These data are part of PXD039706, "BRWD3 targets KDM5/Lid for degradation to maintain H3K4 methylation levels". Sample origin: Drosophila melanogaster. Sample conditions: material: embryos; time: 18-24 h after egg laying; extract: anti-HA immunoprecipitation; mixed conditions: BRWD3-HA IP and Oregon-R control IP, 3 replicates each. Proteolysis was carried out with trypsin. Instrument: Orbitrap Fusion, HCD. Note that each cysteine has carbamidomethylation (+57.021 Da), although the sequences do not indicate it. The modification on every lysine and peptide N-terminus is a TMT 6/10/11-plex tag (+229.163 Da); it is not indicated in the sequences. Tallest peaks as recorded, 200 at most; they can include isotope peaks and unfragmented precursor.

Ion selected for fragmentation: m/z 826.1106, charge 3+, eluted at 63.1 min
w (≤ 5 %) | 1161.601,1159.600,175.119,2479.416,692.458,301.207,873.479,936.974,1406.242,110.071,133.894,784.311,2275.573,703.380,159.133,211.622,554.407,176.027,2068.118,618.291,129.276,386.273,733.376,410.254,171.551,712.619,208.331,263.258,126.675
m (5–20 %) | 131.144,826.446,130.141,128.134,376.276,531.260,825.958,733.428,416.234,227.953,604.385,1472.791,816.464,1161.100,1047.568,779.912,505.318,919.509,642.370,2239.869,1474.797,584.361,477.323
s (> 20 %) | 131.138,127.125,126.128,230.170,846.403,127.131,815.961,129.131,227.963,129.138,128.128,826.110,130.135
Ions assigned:
* 376.276 = y1
* 505.318 = y2
* 604.385 = y3
* 733.428 = y4
* 919.509 = y5
* 1047.568 = y6
* 815.961 = y9²⁺
* 873.479 = y10²⁺
* 301.207 = b1
* 416.234 = b2
* 531.260 = b3
* 618.291 = b4
* 846.403 = b6
* 936.974 = b12²⁺
* 826.110 = precursor³⁺
* 584.361 = PEK internal
* 230.170 = intact tag
* 126.128 = tag reporter
* 127.125 = tag reporter
* 127.131 = tag reporter
* 128.128 = tag reporter
* 128.134 = tag reporter
* 129.131 = tag reporter
* 129.138 = tag reporter
* 130.135 = tag reporter
* 130.141 = tag reporter
* 131.138 = tag reporter
* 131.144 = tag reporter
* 816.464 = y9²⁺ iso1
* 826.446 = precursor³⁺ iso1
Rank 1: ADDSIDPEKQWEVEK
Estimated probability: 0.99
Other candidates: none in contention
Modified residues: only the fixed ones; Chemical formula: C101[13C]12H177N22[15N]3O36; Calculated monoisotopic mass: 2475.3102 Da; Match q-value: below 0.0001; Stretches of unproven order: P7-K9